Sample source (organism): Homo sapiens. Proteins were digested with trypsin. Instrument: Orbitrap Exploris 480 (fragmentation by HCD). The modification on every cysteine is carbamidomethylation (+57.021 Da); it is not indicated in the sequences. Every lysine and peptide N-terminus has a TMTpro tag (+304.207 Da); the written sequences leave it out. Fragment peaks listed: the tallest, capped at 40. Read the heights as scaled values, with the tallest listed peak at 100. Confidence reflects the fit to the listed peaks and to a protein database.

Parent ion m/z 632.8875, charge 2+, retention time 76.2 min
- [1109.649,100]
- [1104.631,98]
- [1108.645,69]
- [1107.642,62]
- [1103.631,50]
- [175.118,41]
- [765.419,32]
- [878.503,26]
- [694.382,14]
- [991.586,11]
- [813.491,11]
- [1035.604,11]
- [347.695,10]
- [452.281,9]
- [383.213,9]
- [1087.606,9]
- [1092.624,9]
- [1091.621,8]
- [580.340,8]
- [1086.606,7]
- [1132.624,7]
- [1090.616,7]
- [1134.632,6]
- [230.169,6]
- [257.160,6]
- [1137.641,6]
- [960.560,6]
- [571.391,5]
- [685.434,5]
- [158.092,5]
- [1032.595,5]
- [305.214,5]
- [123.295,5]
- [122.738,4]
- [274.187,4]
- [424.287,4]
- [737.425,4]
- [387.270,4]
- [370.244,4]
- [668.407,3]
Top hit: FQNALLVR (0.65); alternatively FQNALIVR (0.35)
Leucine and isoleucine cannot be told apart here.
Annotation under the best match: 158.092 [y1-17], 175.118 [y1], 257.160 [y2-17], 274.187 [y2], 305.214 [tag ion], 370.244 [y3-17], 387.270 [y3], 424.287 [a1], 452.281 [b1], 571.391 [y5], 580.340 [b2], 668.407 [y6-17], 685.434 [y6], 694.382 [b3], 737.425 [a4], 765.419 [b4], 813.491 [y7], 878.503 [b5], 991.586 [b6]